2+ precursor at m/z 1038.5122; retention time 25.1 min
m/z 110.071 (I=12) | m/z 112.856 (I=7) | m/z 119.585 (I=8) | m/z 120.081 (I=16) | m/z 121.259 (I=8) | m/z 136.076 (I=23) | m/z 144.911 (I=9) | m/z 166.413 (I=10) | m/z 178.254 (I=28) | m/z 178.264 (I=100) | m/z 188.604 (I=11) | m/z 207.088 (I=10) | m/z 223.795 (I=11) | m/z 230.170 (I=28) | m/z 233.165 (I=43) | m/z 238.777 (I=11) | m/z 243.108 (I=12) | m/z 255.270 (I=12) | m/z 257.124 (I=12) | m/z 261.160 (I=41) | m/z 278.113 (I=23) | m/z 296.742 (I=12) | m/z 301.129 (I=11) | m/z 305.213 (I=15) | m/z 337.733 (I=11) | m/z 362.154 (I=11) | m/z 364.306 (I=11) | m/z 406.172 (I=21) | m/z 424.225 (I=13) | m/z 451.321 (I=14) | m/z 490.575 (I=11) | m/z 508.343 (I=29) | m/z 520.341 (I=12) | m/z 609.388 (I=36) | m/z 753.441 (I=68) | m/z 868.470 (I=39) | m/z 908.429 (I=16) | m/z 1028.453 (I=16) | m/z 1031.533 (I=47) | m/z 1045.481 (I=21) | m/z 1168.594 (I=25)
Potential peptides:
1. IFYNQQNHYDGSTGK[+304.2071]	0.99
Chemical formula: C86[13C]7H135N23[15N]2O29
Error: +3.1 ppm
Precursor neutral mass: 2075.010 Da
Residues whose order the peaks leave open: I1-F2, N4-N7, G11-S12
Peaks accounted for:
mz,ion
110.071,imm(H)
120.081,imm(F)
136.076,imm(Y)
233.165,a2
243.108,NQ internal
257.124,QQ internal
261.160,b2
278.113,YN internal
301.129,HY internal
305.213,whole tag
406.172,YNQ internal
424.225,b3
451.321,y1
508.343,y2
609.388,y3
753.441,y5
868.470,y6
908.429,b7
1028.453,b8-NH3
1031.533,y7
1045.481,b8
1168.594,y8

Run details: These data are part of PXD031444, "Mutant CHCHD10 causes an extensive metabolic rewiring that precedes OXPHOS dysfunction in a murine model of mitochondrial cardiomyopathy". This one is from Mus musculus. Recorded for this sample: material: heart. The protease here was trypsin. Spectra from Orbitrap Fusion Lumos, fragmentation method HCD.